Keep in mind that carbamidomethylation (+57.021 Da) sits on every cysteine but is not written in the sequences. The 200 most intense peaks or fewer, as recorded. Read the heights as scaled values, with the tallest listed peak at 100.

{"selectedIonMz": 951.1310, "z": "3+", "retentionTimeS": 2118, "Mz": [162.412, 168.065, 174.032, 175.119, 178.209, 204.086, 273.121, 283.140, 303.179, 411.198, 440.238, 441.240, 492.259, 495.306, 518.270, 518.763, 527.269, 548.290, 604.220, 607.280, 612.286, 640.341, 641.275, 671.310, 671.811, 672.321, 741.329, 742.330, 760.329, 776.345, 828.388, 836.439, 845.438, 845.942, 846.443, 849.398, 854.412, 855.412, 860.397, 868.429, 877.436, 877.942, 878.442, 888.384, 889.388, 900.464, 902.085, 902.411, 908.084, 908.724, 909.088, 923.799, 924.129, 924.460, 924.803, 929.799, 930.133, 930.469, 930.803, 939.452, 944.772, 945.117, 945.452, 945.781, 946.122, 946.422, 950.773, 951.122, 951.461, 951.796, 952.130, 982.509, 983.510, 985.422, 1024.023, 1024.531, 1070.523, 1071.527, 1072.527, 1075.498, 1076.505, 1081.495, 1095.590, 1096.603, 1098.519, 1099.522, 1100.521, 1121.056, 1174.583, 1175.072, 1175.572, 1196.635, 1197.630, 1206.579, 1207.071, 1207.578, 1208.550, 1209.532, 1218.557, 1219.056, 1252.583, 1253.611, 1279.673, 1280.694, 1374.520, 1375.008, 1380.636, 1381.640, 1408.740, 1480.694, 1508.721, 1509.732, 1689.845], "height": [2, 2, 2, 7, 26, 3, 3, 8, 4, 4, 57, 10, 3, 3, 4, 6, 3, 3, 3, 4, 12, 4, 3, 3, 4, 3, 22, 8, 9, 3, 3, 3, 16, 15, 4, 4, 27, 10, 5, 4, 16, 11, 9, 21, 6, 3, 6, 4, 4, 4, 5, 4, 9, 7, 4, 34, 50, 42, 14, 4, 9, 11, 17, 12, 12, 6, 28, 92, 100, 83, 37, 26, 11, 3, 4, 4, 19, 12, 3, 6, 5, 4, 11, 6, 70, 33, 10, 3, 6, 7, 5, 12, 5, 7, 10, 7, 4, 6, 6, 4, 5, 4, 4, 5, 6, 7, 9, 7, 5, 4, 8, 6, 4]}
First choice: SGQSEDRQPLPGQQM[Oxidation]TLKIEGDHGAR (very high)
Monoisotopic mass: 2850.3679 Da
Bonds covered: 18 of 25
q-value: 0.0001
Neutral mass: 2850.371 Da
Marked peaks: y_1 175.12 | b_3 273.12 | int(PGQ) 283.14 | y_3 303.18 | int(PGQQ) 411.20 | y_4 440.24 | y_4 M+1 441.24 | int(RQPL) 495.31 | b_6 604.22 | y_6 612.29 | y_7 741.33 | y_7 M+1 742.33 | b_7 760.33 | b_15(2+) 828.39 | y_16-CH4SO(2+) 845.44 | y_16-CH4SO(2+) M+1 845.94 | y_16-CH4SO(2+) M+2 846.44 | y_8 854.41 | y_8 M+1 855.41 | y_16-H2O(2+) 868.43 | y_16(2+) 877.44 | y_16(2+) M+1 877.94 | y_16(2+) M+2 878.44 | b_8 888.38 | b_8 M+1 889.39 | prec-CH4SO(3+) 929.80 | prec-CH4SO(3+) M+1 930.13 | prec-CH4SO(3+) M+2 930.47 | prec-CH4SO(3+) M+3 930.80 | y_9 982.51 | y_9 M+1 983.51 | b_9 985.42 | a_10 1070.52 | a_10 M+1 1071.53 | a_10 M+2 1072.53 | b_10-NH3 1081.50 | y_10 1095.59 | y_10 M+1 1096.60 | b_10 1098.52 | b_10 M+1 1099.52 | b_10 M+2 1100.52 | y_11 1196.64 | y_11 M+1 1197.63 | b_22(2+) 1206.58 | b_22(2+) M+1 1207.07 | b_22(2+) M+2 1207.58 | b_12 1252.58 | y_12-CH4SO 1279.67 | b_13 1380.64 | b_13 M+1 1381.64 | b_14 1508.72 | b_14 M+1 1509.73

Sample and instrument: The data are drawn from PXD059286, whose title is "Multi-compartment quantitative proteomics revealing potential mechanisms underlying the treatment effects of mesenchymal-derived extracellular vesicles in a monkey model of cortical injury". The origin of the sample is Macaca mulatta. Conditions of this sample: material: depleted plasma; health: cortical injury of primary motor cortex; time: 14 days after injury (before second infusion). The protein sample was treated with trypsin for digestion. Precursors were fragmented using HCD; instrument: Orbitrap Fusion Lumos.